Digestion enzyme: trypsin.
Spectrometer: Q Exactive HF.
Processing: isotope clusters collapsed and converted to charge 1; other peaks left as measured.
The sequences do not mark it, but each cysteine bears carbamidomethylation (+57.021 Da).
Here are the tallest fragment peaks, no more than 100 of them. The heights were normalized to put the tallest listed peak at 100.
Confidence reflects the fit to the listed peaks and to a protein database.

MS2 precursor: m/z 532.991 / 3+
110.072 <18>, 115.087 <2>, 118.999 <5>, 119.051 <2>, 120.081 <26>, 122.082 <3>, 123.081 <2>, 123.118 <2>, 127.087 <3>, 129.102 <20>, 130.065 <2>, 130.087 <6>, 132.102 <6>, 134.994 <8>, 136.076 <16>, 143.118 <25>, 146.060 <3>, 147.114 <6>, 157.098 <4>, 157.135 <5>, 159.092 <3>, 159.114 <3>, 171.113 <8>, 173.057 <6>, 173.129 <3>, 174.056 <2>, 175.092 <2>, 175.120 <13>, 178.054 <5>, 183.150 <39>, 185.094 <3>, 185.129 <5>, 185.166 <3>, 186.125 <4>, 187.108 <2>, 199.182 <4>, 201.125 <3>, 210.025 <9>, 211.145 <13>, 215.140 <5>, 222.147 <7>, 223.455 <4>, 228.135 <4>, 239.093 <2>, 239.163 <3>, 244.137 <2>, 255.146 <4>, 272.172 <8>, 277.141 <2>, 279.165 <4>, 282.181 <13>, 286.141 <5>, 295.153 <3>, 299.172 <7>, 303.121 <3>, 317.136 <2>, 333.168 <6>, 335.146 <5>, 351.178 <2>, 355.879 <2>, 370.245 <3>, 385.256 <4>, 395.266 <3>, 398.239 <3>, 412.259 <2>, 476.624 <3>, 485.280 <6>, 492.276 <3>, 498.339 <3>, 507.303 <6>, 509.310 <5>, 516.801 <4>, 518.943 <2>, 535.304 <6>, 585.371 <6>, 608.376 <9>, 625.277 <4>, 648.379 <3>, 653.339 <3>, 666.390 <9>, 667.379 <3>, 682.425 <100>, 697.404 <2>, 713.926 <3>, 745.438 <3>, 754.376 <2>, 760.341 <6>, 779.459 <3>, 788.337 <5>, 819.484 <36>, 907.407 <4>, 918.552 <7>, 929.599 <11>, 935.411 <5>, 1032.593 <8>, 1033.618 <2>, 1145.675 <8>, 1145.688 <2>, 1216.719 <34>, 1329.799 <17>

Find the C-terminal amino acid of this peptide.
Arginine, i.e. R.

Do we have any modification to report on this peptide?
No, none to report.

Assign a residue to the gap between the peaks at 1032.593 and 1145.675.
The two peaks differ by 113.082; this matches leucine or isoleucine (L/I), residue mass 113.084.

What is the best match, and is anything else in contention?
1) AVPLALNVHPSLLPR, 99%

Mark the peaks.
- 110.072: Imm-H
- 143.118: a2
- 157.135: internal-LA-CO
- 171.113: b2
- 173.129: internal-SL-CO
- 175.120: y1
- 183.150: internal-PL-CO
- 185.129: internal-LA
- 201.125: internal-SL
- 211.145: internal-PL
- 228.135: internal-LN
- 255.146: y2-NH3
- 272.172: y2
- 282.181: internal-PLA
- 299.172: internal-ALN
- 351.178: internal-NVH
- 385.256: y3
- 395.266: internal-PLAL
- 398.239: internal-ALNV
- 412.259: internal-LALN
- 498.339: y4
- 509.310: y14^3+
- 516.801: y9^2+
- 585.371: y5
- 608.376: internal-PLALNV
- 682.425: y6
- 713.926: y13^2+
- 819.484: y7
- 918.552: y8
- 1032.593: y9
- 1145.675: y10
- 1216.719: y11
- 1329.799: y12